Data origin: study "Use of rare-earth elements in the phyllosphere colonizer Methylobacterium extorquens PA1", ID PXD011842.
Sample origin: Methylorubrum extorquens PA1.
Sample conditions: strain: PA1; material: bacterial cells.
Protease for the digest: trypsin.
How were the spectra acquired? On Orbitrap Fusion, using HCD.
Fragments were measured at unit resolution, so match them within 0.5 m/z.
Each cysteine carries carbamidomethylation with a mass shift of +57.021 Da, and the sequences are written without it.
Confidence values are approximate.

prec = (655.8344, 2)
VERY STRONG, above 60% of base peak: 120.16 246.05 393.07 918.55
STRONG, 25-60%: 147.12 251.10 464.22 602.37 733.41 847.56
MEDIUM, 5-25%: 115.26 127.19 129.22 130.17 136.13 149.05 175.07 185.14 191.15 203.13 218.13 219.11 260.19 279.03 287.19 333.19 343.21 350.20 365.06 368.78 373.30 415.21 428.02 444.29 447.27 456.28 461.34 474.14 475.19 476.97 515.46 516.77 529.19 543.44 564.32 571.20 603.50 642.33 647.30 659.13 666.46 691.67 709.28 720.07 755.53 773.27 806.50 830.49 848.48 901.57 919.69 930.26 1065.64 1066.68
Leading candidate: (+43.01)-AMFANMSAALIK
Reliability: very likely
PTMs: carbamylation on the N-terminus; Theoretical neutral mass: 1309.6523 Da; Error: +1.5 ppm; Matched intensity: 60%; Bond coverage: 10 of 11; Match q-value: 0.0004; Protein: Large ribosomal subunit protein bL17 (rplQ, A9W4R4); Order not fixed by the main ion series: A1-M2
Labelled peaks:
246.05: b2
393.07: b3
918.55: y9
120.16: imm F
847.56: y8
602.37: y6
147.12: y1
733.41: y7
464.22: b4
444.29: y4
1065.64: y10
919.69: y9 13C
373.30: y3
1066.68: y10 13C
848.48: y8 13C
515.46: y5
709.28: b6
260.19: y2
603.50: y6 13C
218.13: a2
830.49: y8-NH3